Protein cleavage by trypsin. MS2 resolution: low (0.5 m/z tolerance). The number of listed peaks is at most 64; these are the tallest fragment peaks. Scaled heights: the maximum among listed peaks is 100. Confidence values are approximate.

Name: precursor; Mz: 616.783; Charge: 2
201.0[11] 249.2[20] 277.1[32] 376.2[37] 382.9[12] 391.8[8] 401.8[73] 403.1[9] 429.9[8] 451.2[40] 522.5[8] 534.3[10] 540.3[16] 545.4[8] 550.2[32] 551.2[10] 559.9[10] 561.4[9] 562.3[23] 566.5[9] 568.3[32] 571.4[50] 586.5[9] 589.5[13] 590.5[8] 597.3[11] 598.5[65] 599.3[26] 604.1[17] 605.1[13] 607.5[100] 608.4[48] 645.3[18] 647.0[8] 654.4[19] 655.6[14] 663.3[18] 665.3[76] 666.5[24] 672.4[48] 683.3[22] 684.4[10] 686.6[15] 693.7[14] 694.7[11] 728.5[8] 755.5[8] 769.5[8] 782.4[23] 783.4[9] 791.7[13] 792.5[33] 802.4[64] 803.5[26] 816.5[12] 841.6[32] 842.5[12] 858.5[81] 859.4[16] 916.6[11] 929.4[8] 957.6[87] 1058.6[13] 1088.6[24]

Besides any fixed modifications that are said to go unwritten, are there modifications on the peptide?
Yes, the peptide bears cyclisation to pyroglutamate on the N-terminus.

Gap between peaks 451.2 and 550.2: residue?
The gap amounts to 99.0; the matching residue is valine (V) at residue mass 99.1.

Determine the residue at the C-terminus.
Arginine, symbol R.

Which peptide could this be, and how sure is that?
(pyro)-QGYVHDVFER (firm, 99%)

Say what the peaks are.
391.8 → b7(2+)
401.8 → y6(2+)
451.2 → y3
550.2 → y4
551.2 → y4 13C
561.4 → y9(2+)
568.3 → b5
607.5 → precursor-H2O(2+)
665.3 → y5
666.5 → y5 13C
683.3 → b6
684.4 → b6 13C
782.4 → b7
783.4 → b7 13C
802.4 → y6
803.5 → y6 13C
929.4 → b8

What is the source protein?
FAD-binding FR-type domain-containing protein (CHLRE_01g000350v5, A0A2K3E4N1), residues 364 to 373.

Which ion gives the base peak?
The ion precursor-H2O(2+) accounts for m/z 607.5: the whole peptide after loss of water.

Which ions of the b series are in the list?
b5, b6, b7 and b8.

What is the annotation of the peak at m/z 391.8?
For m/z 391.8, the assignment is b7(2+): the first 7 residues (QGYVHDV), charge 2+.